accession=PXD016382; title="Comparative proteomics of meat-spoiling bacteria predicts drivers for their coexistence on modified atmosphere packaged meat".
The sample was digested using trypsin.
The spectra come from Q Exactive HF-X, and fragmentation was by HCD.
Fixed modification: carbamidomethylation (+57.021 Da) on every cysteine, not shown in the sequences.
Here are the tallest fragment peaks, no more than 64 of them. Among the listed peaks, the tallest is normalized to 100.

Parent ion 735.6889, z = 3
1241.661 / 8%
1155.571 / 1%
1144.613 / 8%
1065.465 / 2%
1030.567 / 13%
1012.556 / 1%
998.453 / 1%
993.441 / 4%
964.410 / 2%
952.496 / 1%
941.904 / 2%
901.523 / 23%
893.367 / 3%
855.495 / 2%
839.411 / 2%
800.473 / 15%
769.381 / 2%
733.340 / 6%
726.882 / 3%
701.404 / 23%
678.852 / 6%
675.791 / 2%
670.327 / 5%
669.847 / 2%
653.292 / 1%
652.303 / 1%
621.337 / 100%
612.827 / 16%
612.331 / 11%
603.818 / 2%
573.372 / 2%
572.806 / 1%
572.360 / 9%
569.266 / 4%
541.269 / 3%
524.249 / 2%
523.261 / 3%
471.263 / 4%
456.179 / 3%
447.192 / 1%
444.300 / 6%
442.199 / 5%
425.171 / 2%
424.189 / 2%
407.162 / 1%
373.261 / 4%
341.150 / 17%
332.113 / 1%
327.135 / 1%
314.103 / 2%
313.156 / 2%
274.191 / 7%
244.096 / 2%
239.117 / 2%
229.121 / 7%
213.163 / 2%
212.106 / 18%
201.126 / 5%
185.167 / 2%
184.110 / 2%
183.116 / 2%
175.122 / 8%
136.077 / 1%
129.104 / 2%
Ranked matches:
1) THFKLEVPGMTACPNCGASK, 0.90
Formula: C93H149N27O29S3
Calculated monoisotopic mass: 2204.0177 Da
Intensity explained: 38%
Backbone bonds with an ion: 6 of 19
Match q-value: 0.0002
Protein match: Large ribosomal subunit protein bL32 (rpmF, A0A1D2KPS4)
Location: 18-37
Species: Brochothrix thermosphacta
Matched peaks:
129.10  y1-18
239.12  b2
447.19  y8^2
612.33  b11-18^2
612.83  b11-18^2 M+1
621.34  b11^2
675.79  y13^2
733.34  y7
893.37  y8
964.41  y9
1065.47  y10
1241.66  b11
Looks chimeric with: IDPNETVEQAVVR [z=2] - y1 175.12, b2 229.12, y2 274.19, y3 373.26, y4 444.30, b5 569.27, y5 572.36, y6 701.40, b7 769.38, y7 800.47, y8 901.52, y9 1030.57, y10 1144.61